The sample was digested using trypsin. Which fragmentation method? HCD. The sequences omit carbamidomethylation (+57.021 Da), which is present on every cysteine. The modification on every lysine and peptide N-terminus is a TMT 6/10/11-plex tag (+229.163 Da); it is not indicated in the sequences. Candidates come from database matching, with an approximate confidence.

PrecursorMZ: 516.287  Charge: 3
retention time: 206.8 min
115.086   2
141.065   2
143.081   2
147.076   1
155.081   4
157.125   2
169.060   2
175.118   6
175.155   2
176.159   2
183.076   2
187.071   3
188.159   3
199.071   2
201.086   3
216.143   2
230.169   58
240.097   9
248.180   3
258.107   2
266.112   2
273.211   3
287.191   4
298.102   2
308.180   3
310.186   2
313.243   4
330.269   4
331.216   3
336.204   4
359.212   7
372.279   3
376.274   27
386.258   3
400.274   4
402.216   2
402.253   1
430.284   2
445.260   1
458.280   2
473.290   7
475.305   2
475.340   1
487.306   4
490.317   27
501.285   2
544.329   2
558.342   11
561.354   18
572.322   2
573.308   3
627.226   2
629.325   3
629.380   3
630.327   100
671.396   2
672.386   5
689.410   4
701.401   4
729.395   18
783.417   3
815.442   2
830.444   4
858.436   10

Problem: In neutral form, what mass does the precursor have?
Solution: Applying (m/z − 1.00728) × 3 yields 1545.839 Da.

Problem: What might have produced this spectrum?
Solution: GLDDVEQANK
Estimated probability: 99%
Competing matches: -

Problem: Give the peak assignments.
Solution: 376.27 y1 | 490.32 y2 | 561.35 y3 | 689.41 y4 | 287.19 b1 | 400.27 b2 | 630.33 b4 | 729.40 b5 | 858.44 b6 | 473.29 y2-NH3 | 544.33 y3-NH3 | 671.40 y4-H2O | 672.39 y4-NH3 | 372.28 a2 | 487.31 a3 | 701.40 a5 | 830.44 a6 | 240.10 EQ-H2O internal | 258.11 EQ internal | 230.17 cleaved tag

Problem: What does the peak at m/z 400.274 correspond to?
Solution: The peak at m/z 400.274 belongs to b2, i.e. the first 2 residues (GL), charge 1+.